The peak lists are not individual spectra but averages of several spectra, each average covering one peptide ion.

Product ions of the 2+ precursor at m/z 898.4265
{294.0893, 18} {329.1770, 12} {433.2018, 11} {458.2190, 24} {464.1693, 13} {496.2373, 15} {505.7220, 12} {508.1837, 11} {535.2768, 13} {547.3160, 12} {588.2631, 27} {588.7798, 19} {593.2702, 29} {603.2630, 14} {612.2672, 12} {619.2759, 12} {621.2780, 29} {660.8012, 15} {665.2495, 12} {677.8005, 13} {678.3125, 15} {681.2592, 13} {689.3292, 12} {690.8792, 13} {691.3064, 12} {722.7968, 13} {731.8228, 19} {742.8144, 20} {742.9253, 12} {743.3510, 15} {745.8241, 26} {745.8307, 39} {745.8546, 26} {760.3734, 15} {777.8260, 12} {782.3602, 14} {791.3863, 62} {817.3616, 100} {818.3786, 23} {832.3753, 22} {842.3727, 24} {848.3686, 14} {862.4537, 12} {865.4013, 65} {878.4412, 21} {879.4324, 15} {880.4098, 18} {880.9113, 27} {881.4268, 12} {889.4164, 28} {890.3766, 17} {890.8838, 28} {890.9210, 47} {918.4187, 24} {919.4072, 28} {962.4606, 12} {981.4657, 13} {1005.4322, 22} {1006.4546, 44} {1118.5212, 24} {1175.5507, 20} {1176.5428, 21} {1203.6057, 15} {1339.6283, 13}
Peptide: LQSEYGLSTPTDGANSR, 0.99
Share of listed intensity explained: 41%
Ions assigned:
m/z 329.1770: b3
m/z 458.2190: b4
m/z 588.2631: y12 2+
m/z 603.2630: b5-H2O
m/z 619.2759: y6
m/z 621.2780: b5
m/z 660.8012: y13-H2O 2+
m/z 678.3125: b6
m/z 777.8260: y15 2+
m/z 791.3863: b7
m/z 817.3616: y8
m/z 818.3786: y8 isotope
m/z 878.4412: b8
m/z 879.4324: b8 isotope
m/z 889.4164: precursor-H2O 2+
m/z 918.4187: y9
m/z 919.4072: y9 isotope
m/z 962.4606: b9-NH3
m/z 1005.4322: y10
m/z 1118.5212: y11
m/z 1175.5507: y12
m/z 1176.5428: y12 isotope

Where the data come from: Sample source (organism): Zea mays. Fragmentation = CID.